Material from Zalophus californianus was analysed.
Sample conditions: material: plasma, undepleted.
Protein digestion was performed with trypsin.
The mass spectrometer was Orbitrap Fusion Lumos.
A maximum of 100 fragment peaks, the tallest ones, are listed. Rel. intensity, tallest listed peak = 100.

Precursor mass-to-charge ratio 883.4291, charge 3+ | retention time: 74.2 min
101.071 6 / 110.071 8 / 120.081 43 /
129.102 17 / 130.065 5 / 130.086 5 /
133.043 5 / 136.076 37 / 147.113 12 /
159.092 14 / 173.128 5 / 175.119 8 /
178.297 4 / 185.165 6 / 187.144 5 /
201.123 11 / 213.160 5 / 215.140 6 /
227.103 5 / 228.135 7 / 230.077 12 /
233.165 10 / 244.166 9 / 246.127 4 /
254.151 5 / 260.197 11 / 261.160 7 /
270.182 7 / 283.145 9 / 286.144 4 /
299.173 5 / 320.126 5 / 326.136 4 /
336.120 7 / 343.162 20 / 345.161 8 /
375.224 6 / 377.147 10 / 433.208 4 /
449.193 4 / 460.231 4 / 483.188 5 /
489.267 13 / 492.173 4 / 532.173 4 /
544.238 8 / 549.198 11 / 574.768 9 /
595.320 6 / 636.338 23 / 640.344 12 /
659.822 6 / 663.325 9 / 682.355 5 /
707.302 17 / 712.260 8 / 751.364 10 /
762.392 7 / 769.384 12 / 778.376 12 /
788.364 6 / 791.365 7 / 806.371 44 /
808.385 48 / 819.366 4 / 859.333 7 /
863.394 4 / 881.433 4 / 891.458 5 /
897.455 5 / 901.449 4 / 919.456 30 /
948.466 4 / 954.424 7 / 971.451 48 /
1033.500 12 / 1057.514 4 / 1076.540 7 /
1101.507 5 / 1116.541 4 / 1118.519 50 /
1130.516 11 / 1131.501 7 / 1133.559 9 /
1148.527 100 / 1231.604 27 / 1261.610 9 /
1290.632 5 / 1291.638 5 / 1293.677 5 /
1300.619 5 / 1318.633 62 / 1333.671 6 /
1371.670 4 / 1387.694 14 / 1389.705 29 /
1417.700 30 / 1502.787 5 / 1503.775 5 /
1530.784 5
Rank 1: EREEYVLNDIGVIFYGDFNDIK
How sure: 90%
Next best: none
Molecular formula: C121H178N28O39; Precursor error: -5.7 ppm; Matched intensity: 76%; Cleavages seen: 18 of 21; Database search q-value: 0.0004; Neutral mass: 2647.265 Da
Interpreted peaks: 120.08 [imm(F)], 129.10 [y1-18], 130.09 [y1-17], 136.08 [imm(Y)], 147.11 [y1], 185.17 [internal-VL-28], 213.16 [internal-VL], 228.14 [internal-LN], 230.08 [internal-ND], 233.17 [internal-IF-28], 260.20 [y2], 261.16 [internal-IF], 270.18 [internal-IGV], 320.13 [internal-GDF], 336.12 [internal-YGD], 343.16 [internal-LND], 375.22 [y3], 377.15 [internal-DFN], 460.23 [b7(2+)], 483.19 [internal-FYGD], 489.27 [y4], 492.17 [internal-DFND], 544.24 [b4], 574.77 [b9(2+)], 636.34 [y5], 659.82 [b11(2+)], 707.30 [b5], 751.36 [y6], 778.38 [a6], 788.36 [b6-18], 791.37 [y7-17], 806.37 [b6], 808.39 [y7], 891.46 [a7], 901.45 [b7-18], 919.46 [b7], 954.42 [y8-17], 971.45 [y8], 1033.50 [b8], 1118.52 [y9], 1130.52 [b9-18], 1131.50 [b9-17], 1148.53 [b9], 1231.60 [y10], 1261.61 [b10], 1290.63 [a11], 1291.64 [a11 M+1], 1300.62 [b11-18], 1318.63 [b11], 1387.69 [y12], 1389.71 [a12], 1417.70 [b12], 1502.79 [a13], 1530.78 [b13]